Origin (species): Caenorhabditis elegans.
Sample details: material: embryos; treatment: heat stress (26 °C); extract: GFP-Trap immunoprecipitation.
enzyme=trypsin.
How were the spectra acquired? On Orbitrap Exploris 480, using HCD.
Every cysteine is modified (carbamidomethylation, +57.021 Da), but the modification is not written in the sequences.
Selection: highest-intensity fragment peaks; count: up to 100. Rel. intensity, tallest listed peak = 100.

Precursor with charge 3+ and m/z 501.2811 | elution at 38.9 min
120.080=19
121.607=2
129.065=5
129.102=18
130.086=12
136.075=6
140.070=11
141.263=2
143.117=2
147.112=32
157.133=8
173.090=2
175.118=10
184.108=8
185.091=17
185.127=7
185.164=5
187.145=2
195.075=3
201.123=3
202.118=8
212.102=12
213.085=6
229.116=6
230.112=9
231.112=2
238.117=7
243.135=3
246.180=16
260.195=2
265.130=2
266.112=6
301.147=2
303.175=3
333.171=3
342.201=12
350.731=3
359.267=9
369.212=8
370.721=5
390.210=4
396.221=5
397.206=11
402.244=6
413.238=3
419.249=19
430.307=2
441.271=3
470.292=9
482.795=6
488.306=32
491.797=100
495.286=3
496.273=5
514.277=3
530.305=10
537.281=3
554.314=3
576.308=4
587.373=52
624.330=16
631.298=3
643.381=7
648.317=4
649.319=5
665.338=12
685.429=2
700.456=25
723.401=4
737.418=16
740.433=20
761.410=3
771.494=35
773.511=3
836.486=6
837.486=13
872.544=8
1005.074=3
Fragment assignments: 175.118 is y1; 303.175 is y2; 402.244 is y3; 530.305 is y4; 643.381 is y5; 740.433 is y6; 370.721 is y6^2; 837.486 is y7; 419.249 is y7^2; 390.210 is b3; 537.281 is b4; 665.338 is b5; 333.171 is b5^2; 723.401 is y6-NH3; 648.317 is b5-NH3; 120.080 is imm. F
Suggested sequence: KNFFQPPLQVQR
P(correct): 99%
Could also be: n/a
Mods: none
Formula: C70H108N20O17
Monoisotopic mass: 1500.8201 Da
Intensity explained: 18%
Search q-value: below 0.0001
Protein match: Small RNA 2'-O-methyltransferase (henn-1, P34283)
Protein's organism: Caenorhabditis elegans
Measured neutral mass: 1500.821 Da
Order not shown by the fragments: K1-F3